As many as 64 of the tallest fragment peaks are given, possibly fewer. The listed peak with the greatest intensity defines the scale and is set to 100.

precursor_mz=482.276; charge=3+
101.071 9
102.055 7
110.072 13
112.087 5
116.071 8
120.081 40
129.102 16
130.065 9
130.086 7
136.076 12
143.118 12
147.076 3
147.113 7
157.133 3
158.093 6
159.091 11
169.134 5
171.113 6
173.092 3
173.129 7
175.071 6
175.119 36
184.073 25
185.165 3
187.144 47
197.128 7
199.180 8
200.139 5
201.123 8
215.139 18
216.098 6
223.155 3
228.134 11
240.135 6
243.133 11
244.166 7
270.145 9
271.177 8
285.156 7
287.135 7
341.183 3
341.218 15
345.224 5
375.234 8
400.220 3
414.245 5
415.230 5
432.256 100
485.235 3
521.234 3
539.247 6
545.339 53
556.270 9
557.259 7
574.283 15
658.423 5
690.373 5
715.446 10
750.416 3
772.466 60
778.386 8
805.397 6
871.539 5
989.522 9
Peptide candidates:
- SSLTNAVGGLLGSIR (0.99)
Formula: C61H109N19O21 | Intensity explained: 66% | From protein: Nuclear pore complex subunit Nup133 (NCU04007, Q7RZJ5) | Residues: 290-304 | Protein's organism: Neurospora crassa | Precursor neutral mass: 1443.806 Da | Residues whose order the peaks leave open: L3-A6, S13-I14
Interpreted peaks: 112.09 Imm-R-NH3, 143.12 internal AV-CO, 147.08 a2, 158.09 y1-NH3, 171.11 internal AV, 173.13 internal SL-CO, 175.07 b2, 175.12 y1, 187.14 internal LT-CO, 197.13 internal LT-H2O, 201.12 internal SL, 215.14 internal LT, 216.10 internal TN, 228.13 internal AVG, 270.15 b3-H2O, 271.18 y2-NH3, 285.16 internal NAV, 287.14 internal TNA, 341.22 internal GGLL, 375.23 y3, 400.22 internal LTNA, 414.25 y4-H2O, 415.23 y4-NH3, 432.26 y4, 485.24 b5-H2O, 545.34 y5, 556.27 b6-H2O, 557.26 b6-NH3, 574.28 b6, 658.42 y6, 715.45 y7, 772.47 y8, 871.54 y9

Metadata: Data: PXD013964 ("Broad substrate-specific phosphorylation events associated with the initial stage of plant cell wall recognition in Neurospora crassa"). Organism of origin: Neurospora crassa. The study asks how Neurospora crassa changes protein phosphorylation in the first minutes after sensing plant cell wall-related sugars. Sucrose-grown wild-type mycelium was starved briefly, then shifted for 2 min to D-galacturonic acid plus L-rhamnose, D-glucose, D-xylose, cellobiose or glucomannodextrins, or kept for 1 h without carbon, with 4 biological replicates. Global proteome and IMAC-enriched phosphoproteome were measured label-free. Sample details: strain: FGSC 2489; genotype: wild type; medium: Vogel's salts, pre-grown on 2% sucrose; treatment: glucomannodextrins; dose: 2 mM; time: 2 minute. The digestion used trypsin. Data acquired on Q Exactive.